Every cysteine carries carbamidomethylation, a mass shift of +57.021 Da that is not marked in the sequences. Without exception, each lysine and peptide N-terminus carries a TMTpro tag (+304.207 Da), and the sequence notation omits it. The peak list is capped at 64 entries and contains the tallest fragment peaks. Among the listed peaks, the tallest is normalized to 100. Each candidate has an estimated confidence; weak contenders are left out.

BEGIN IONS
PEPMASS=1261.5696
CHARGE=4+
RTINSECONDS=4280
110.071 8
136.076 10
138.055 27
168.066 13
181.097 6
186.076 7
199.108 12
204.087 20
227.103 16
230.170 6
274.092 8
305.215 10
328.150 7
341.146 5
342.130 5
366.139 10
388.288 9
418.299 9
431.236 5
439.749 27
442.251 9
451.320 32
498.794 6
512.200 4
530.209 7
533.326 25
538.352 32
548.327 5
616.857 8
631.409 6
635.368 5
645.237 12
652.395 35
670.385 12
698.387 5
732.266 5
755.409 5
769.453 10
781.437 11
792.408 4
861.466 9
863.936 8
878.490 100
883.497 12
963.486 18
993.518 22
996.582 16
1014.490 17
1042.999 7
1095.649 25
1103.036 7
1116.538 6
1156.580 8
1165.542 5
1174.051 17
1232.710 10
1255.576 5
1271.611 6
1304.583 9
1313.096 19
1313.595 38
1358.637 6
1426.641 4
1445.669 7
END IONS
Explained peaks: 451.32 y_1 +K, 538.35 y_2 +S, 652.40 y_3 +N, 781.44 y_4 +E, 878.49 y_5 +P, 439.75 y_5 2+, 993.52 y_6 +D, 1156.58 y_7 +Y, 1271.61 y_8 +D, 1358.64 y_9 +S, 1445.67 y_10 +S, 418.30 b_1 +L, 533.33 b_2 +D, 670.39 b_3 +H, 769.45 b_4 +V, 883.50 b_5 +N, 442.25 b_5 2+, 996.58 b_6 +I, 498.79 b_6 2+, 1095.65 b_7 +V, 548.33 b_7 2+, 1232.71 b_8 +H, 616.86 b_8 2+, 698.39 b_9 2+ +Y, 755.41 b_10 2+ +N, 863.94 b_12 2+ +GC, 1014.49 b_14 2+ +WD, 1043.00 b_15 2+ +G, 1116.54 b_16 2+ +F, 1174.05 b_17 2+ +D, 1255.58 b_18 2+ +Y, 1313.10 b_19 2+ +D, 635.37 y_3-NH3, 861.47 y_5-NH3, 431.24 y_5-NH3 2+, 1165.54 b_17-NH3 2+, 1304.58 b_19-NH3 2+, 199.11 int. PE-CO, 227.10 int. PE, 328.15 int. PET, 341.15 int. PEN, 342.13 int. DPE, 530.21 int. PETSD, 645.24 int. PETSDD, 110.07 Imm-H, 136.08 Imm-Y, 305.22 whole tag, 1313.60 b_19 2+ 13C
Best hit: LDHVNIVHYNGCWDGFDYDPETSDDSLESSDYDPENSK
Conf.: 99%
Modified residues: only the fixed ones
Error: +5.1 ppm
Cleavages seen: 27 of 37
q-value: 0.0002
Taxon: Homo sapiens
Observed mass: 5042.249 Da
Order taken from the database: G11-C12, W13-D14, P20-E28

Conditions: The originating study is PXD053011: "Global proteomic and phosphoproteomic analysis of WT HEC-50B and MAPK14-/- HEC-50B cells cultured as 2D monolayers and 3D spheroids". The sample was sourced from Homo sapiens. Experimental condition: strain: HEC-50B; material: cells; time: 12 days culture; extract: phosphopeptides (Fe-NTA enrichment); mixed conditions: wild type and MAPK14 knockout, 2D monolayer and 3D spheroid; fraction: 4. Cleavage enzyme: trypsin. Spectra were acquired by HCD fragmentation; the instrument was Orbitrap Exploris 480.